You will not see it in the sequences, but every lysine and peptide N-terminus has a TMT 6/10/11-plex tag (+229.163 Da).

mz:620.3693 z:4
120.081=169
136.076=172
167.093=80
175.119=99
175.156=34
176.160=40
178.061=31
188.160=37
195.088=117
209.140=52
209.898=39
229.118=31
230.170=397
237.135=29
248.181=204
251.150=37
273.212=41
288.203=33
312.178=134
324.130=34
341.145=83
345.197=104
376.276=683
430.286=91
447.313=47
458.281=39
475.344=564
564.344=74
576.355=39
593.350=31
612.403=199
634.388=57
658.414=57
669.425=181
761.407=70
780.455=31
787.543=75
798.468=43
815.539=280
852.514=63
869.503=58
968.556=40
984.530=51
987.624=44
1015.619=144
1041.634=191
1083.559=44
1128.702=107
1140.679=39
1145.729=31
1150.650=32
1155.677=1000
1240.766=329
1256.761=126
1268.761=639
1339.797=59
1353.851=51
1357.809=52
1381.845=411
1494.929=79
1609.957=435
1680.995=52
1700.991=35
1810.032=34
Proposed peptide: DLKPENILLDAEGHVK, confident
Bonds covered: 14 of 15
Observed mass: 2477.448 Da
Fragment ions:
167.093 → GH-CO internal
195.088 → GH internal
209.140 → HV-CO internal
229.118 → LD internal
230.170 → cleaved tag
237.135 → HV internal
324.130 → EGH internal
341.145 → PEN internal
345.197 → b1
376.276 → y1
430.286 → a2
458.281 → b2
475.344 → y2
612.403 → y3
669.425 → y4
780.455 → y5-H2O
787.543 → a3
798.468 → y5
815.539 → b3
869.503 → y6
984.530 → y7
1041.634 → b5
1155.677 → b6
1240.766 → a7
1268.761 → b7
1353.851 → a8
1381.845 → b8
1494.929 → b9
1609.957 → b10
1680.995 → b11
1810.032 → b12

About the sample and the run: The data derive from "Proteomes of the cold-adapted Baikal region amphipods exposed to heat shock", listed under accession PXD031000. Conditions of this sample: organism: Eulimnogammarus verrucosus; material: whole body; mixed conditions: heat shock (24.6 °C, 24 h), control 6 °C before and after exposition, pooled reference. Proteolytic enzyme: trypsin. Spectra were acquired on Q Exactive. Note that fragments of known charge are reported as if singly charged.